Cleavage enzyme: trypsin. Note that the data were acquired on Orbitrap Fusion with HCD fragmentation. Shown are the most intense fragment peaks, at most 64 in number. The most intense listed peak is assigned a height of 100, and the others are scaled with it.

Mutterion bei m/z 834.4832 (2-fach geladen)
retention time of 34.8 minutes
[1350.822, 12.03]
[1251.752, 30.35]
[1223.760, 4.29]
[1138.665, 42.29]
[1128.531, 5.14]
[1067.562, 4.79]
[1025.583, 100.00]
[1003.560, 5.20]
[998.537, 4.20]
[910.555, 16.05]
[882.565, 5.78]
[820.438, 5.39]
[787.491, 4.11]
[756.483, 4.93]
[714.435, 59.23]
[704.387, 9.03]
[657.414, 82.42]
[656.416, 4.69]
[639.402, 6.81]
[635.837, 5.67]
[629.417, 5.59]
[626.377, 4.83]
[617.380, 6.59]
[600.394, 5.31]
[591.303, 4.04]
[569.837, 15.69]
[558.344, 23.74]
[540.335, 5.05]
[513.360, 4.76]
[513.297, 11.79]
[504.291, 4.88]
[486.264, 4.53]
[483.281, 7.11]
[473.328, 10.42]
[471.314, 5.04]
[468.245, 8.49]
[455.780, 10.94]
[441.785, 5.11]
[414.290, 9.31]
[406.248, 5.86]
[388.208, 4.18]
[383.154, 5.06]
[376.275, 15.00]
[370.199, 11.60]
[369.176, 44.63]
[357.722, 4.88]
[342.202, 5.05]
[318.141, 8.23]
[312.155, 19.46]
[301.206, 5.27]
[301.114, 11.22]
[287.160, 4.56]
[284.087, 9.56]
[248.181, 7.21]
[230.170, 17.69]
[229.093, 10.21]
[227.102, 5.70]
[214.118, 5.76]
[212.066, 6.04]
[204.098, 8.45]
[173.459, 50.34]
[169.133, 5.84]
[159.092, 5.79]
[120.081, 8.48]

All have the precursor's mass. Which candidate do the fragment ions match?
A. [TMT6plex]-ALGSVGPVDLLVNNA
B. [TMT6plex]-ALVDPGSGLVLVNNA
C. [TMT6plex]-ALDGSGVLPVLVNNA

A, [TMT6plex]-ALGSVGPVDLLVNNA. Compare the matched b and y ions: 13 for A, 8 for B and 7 for C.

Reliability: firm, 99%
Identified fragments:
y2	204.098
int VN	214.118
int NN	229.093
cleaved tag	230.170
y3-NH3	301.114
b1	301.206
int PVD	312.155
y3	318.141
int DLL	342.202
int GPVD	369.176
b2	414.290
b3	471.314
b4-H2O	540.335
b4	558.344
a5	629.417
b5-H2O	639.402
b5	657.414
b6	714.435
a8	882.565
b8	910.555
b9	1025.583
b10	1138.665
a11	1223.760
b11	1251.752
b12	1350.822